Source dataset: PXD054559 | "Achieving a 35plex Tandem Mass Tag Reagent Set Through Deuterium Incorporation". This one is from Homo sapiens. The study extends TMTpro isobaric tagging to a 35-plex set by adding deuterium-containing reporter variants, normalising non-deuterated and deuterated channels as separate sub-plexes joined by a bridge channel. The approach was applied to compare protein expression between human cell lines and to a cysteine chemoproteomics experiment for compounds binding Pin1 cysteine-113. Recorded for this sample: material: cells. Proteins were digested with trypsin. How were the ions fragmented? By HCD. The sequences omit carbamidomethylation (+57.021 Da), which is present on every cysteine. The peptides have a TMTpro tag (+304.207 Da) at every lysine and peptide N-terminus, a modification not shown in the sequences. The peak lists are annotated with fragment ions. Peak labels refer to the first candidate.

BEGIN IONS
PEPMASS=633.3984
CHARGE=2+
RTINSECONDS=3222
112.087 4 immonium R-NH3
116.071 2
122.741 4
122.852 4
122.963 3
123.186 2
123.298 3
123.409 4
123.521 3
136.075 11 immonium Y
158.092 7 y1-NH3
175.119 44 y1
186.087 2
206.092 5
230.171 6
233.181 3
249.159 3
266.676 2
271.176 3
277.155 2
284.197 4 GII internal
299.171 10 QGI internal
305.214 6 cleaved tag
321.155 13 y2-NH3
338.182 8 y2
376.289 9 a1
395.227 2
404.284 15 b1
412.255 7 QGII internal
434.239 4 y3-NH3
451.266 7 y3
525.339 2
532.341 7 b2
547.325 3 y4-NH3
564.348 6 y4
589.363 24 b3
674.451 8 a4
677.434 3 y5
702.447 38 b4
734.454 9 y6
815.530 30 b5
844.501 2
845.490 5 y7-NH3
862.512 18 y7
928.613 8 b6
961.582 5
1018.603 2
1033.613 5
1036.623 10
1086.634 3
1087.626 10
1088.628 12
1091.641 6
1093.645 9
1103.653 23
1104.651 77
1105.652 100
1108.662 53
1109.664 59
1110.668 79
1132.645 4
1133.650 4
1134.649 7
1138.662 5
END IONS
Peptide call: VQGIIIYR - very strong, 99%
PTMs: only the fixed ones | Monoisotopic mass: 1264.7828 Da | Explained intensity: 37% | Precursor neutral mass: 1264.782 Da | Termini: one end was not made by the enzyme | Order not shown by the fragments: none